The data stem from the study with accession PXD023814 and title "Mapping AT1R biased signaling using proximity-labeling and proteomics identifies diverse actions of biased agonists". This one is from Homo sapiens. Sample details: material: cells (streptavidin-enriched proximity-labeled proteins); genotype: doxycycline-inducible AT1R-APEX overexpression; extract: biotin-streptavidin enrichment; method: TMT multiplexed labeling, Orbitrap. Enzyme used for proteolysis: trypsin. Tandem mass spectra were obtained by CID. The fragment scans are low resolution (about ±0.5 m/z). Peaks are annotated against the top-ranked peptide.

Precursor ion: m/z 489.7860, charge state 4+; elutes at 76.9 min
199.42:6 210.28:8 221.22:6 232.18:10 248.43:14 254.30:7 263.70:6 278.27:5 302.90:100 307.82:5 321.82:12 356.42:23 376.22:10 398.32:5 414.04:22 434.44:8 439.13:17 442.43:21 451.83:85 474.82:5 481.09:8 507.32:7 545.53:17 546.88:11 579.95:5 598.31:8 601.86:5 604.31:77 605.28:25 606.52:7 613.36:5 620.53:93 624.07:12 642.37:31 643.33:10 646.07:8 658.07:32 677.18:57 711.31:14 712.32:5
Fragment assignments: y2^2+ at 254.30; y3^2+ at 302.90; b4^2+ at 321.82; y1 at 376.22; b2 at 398.32; b6^2+ at 434.44; y2 at 507.32; y7^2+ at 545.53; b8^2+ at 546.88; y3 at 604.31; y3 13C at 605.28; b9^2+ at 620.53; b4 at 642.37; b4 13C at 643.33; y9^2+ at 658.07; b10^2+ at 677.18; a5 at 711.31
Candidates, best first: {"(tmt)-APPFPQPQFIPMK(tmt)": "confident"}
Formula: C89[13C]8H148N18[15N]2O20S
Monoisotopic mass: 1955.1109 Da
Error: +2.1 ppm
Cleavages seen: 8 of 12
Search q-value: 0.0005
Source protein: Tyrosine-protein kinase transmembrane receptor ROR2 (ROR2, Q01974)
Location: 793-805
Protein's organism: Homo sapiens
Neutral mass: 1955.115 Da
Order not shown by the fragments: A1-P2, P3-F4, P5-Q6, P7-Q8